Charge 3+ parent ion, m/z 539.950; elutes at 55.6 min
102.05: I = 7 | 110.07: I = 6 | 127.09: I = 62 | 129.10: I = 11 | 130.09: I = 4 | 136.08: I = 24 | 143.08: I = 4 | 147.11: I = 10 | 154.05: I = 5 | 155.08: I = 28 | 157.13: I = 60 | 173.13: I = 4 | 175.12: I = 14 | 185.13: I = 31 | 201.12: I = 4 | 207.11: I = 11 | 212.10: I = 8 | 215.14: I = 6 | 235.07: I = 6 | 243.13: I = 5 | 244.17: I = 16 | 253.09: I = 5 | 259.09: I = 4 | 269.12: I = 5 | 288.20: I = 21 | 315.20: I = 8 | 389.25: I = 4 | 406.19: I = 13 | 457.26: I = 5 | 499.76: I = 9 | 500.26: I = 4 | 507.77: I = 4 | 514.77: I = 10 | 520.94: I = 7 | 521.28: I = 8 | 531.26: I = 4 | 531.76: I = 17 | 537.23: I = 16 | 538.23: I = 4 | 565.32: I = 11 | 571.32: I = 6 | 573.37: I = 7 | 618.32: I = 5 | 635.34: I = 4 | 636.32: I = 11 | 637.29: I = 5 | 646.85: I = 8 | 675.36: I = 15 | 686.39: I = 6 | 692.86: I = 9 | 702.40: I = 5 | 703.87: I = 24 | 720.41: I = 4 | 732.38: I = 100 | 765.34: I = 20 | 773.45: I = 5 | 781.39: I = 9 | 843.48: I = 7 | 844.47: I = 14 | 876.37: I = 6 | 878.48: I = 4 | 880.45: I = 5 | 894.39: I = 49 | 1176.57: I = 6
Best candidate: GPGGGYSLSRPATEIR
Certainty: confident
Mods: none
Molecular formula: C69H112N22O23
Calculated mass: 1616.8271 Da
Cleavages seen: 8 of 15
Neutral mass: 1616.828 Da
Residues the ladder does not order: S7-E14
Peak annotations:
y1	175.12
y2	288.20
y10++	565.32
y11++	646.85
y12++	675.36
y13++	703.87
y14++	732.38
y15+++	520.94
b2	155.08
b3	212.10
b4	269.12
y5-H2O	571.32
a2	127.09
internal-SL-CO	173.13
internal-SL	201.12
internal-EI-CO	215.14
internal-EI	243.13
immonium E	102.05
immonium Y	136.08
y15+++ 13C	521.28
Looks chimeric with: ALEEVMGSDK (2+, m/z 539.76): y1 147.11, b2 185.13, y4 406.19, y5 537.23, y7 765.34, y8 894.39

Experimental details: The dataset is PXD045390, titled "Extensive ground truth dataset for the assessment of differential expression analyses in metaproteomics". Protease for the digest: trypsin. The spectra come from Orbitrap Exploris 480, and fragmentation was by HCD.